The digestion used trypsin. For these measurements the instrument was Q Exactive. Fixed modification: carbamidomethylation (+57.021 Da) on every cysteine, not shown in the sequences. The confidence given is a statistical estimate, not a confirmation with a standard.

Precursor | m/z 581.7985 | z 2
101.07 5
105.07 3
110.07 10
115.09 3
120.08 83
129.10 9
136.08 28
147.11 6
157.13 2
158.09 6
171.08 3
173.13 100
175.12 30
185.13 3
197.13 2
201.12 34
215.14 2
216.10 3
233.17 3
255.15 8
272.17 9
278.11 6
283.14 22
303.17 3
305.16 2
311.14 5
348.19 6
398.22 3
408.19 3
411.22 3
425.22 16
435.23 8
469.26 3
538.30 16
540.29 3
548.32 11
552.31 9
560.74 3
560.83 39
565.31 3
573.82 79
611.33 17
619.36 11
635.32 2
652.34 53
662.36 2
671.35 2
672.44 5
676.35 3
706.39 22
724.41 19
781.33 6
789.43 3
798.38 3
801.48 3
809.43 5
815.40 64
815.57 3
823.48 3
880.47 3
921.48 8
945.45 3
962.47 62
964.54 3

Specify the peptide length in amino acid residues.
The peptide has 9 residues.

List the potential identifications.
SLFYNISYR
Confidence: firm, 99%

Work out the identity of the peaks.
{"173.13": "a2", "120.08": "F immonium", "815.40": "y6", "962.47": "y7", "652.34": "y5", "201.12": "b2", "175.12": "y1", "136.08": "Y immonium", "283.14": "internal FY-CO", "538.30": "y4", "348.19": "b3", "158.09": "y1-NH3", "278.11": "internal YN", "311.14": "internal FY", "408.19": "y3-NH3", "798.38": "y6-NH3", "945.45": "y7-NH3", "635.32": "y5-NH3"}

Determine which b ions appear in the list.
b2 and b3.

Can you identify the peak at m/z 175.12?
m/z 175.12, ion y1, the last residue (R), charge 1+.

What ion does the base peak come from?
The ion a2 accounts for m/z 173.13: the first 2 residues (SL), charge 1+, minus CO.

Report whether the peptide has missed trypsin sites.
None present.